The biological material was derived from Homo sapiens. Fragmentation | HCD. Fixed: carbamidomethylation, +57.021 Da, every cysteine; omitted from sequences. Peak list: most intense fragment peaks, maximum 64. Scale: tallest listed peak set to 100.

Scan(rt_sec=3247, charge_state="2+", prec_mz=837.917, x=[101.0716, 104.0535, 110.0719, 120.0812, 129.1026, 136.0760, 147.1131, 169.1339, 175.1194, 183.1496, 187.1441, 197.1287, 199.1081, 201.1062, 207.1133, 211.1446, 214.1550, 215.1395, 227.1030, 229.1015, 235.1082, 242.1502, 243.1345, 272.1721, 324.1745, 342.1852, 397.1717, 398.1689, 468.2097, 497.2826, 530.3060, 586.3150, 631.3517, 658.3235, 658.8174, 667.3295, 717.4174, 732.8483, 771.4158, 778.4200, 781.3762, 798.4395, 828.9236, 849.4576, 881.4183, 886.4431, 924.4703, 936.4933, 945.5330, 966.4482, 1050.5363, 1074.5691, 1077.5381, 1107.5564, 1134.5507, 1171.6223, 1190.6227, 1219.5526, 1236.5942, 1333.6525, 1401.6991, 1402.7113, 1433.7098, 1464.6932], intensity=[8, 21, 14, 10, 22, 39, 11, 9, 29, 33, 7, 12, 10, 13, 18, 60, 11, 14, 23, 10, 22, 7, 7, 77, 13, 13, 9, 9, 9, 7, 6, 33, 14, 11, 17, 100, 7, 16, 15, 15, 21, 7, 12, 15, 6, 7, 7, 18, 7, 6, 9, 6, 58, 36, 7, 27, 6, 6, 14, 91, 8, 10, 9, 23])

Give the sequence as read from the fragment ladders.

Neutral precursor mass: 1673.819 Da, from m/z 837.917 at charge 2+.

The y-ion series, read from the C-terminus, with a start of 19.018 (water plus a proton):
y1 175.1194: +156.1016 = R
y ion 530.3060: +355.1866 = a gap that this step does not resolve
y ion 631.3517: +101.0457 = T
y ion 778.4200: +147.0683 = F
y ion 849.4576: +71.0376 = A
y ion 936.4933: +87.0357 = S
y ion 1050.5363: +114.0430 = N
y ion 1107.5564: +57.0201 = G
y ion 1236.5942: +129.0378 = E
y ion 1333.6525: +97.0583 = P
y ion 1464.6932: +131.0407 = M
Step from the final y ion to the whole peptide (MH+): 210.13 = a gap, perhaps L/I + P

b-ion series, N-terminus onward, starting at 1.007 (a proton):
b2 211.1446: +210.1373 = a gap, perhaps L/I + P
b3 342.1852: +131.0406 = M

Putting the steps together: [210.1373 Da]MPEGNSAFT[355.1866 Da]R. This is not a full sequence.

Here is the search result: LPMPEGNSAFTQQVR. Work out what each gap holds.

210.1373: LP, 210.137 by calculation
355.1866: QQV, 355.186 by calculation
Whole peptide: calculated 1673.820 Da, measured 1673.819.

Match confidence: near certain
Labelled peaks: 667.3295 [y12^2+]; 1333.6525 [y12]; 211.1446 [b2]; 1107.5564 [y10]; 183.1496 [a2]; 175.1194 [y1]; 227.1030 [int PE]; 1464.6932 [y13]; 781.3762 [y14^2+]; 104.0535 [imm. M]; 936.4933 [y8]; 658.8174 [y12-NH3^2+]; 732.8483 [y13^2+]; 778.4200 [y6]; 849.4576 [y7]; 1236.5942 [y11]; 631.3517 [y5]; 324.1745 [b3-H2O]; 342.1852 [b3]; 201.1062 [int PM-CO]; 658.3235 [y12-H2O^2+]; 120.0812 [imm. F]; 229.1015 [int PM]; 199.1081 [int PE-CO]; 1050.5363 [y9]; 398.1689 [int PEGN]; 101.0716 [imm. Q]; 530.3060 [y4]